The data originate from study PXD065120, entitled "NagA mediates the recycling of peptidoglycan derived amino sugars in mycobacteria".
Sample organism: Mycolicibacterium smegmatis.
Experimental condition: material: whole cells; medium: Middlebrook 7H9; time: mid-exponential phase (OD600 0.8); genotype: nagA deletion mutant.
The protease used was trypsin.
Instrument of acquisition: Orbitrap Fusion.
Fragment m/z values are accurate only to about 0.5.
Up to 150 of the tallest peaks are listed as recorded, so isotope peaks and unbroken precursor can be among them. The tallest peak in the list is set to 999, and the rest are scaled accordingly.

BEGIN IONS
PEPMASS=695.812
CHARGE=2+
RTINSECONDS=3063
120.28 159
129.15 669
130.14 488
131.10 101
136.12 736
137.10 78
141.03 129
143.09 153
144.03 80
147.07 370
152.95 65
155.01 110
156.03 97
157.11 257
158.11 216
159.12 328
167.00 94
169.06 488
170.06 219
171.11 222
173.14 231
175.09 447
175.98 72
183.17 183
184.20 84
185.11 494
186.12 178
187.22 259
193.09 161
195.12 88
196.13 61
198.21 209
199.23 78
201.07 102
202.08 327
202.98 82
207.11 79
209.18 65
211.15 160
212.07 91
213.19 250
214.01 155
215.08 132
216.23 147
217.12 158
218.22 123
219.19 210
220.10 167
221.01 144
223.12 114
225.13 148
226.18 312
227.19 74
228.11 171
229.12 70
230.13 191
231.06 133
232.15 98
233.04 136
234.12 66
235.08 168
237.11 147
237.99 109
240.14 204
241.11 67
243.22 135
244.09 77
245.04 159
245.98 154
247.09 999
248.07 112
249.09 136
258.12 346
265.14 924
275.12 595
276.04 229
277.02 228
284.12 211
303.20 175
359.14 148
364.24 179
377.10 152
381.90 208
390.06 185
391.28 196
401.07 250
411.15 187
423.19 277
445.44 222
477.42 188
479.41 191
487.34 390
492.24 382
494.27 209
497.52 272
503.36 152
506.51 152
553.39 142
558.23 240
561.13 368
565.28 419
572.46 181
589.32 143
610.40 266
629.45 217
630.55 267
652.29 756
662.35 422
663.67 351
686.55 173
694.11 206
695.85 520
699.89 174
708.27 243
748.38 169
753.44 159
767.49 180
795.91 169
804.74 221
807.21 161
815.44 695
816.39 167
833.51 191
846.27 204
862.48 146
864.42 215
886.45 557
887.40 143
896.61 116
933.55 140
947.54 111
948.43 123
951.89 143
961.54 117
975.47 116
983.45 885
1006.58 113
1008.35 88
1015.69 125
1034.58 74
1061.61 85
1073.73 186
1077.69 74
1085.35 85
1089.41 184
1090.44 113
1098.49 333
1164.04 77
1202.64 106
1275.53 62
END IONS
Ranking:
#1 EYDPAYSAAFEK	99%
Modified residues: none
Chemical formula: C64H87N13O22
Calculated monoisotopic mass: 1389.6089 Da
Matched intensity: 26%
Bonds covered: 9 of 11
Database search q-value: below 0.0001
Species: Mycolicibacterium smegmatis
Neutral mass: 1389.609 Da
Stretches of unproven order: E1-Y2, F10-E11
Fragment matches: 129.15 y1-H2O+ | 136.12 imm. Y | 147.07 y1+ | 265.14 a2+ | 275.12 b2-H2O+ | 390.06 b3-H2O+ | 423.19 y3+ | 492.24 y9++ | 494.27 y4+ | 558.23 b5-H2O+ | 565.28 y5+ | 652.29 y6+ | 815.44 y7+ | 816.39 y7+ isotope | 886.45 y8+ | 887.40 y8+ isotope | 983.45 y9+ | 1098.49 y10+